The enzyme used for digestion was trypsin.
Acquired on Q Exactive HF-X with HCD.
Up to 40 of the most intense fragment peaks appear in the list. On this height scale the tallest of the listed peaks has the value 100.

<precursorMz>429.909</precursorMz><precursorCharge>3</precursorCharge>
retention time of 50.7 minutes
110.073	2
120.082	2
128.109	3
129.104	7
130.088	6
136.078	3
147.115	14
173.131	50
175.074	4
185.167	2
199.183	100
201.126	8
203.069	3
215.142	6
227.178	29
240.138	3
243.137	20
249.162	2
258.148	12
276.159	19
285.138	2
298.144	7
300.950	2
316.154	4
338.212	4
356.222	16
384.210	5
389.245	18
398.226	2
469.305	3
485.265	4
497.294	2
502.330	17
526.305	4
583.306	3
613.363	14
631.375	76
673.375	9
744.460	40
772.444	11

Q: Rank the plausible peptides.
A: SIDSIVFHIEK (confidence 99%)

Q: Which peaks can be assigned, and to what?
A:
173.13 → a2
276.16 → y2
389.25 → y3
147.12 → y1
258.15 → y2-18
772.44 → y6
673.38 → y5
201.13 → b2
129.10 → y1-18
298.14 → b3-18
130.09 → y1-17
384.21 → int(VFH)
526.31 → y4
316.15 → b3
398.23 → int(FHI)
497.29 → int(IVFH)
110.07 → immonium H
120.08 → immonium F

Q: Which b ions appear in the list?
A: b2 and b3.

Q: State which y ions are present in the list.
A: y1, y2, y3, y4, y5 and y6.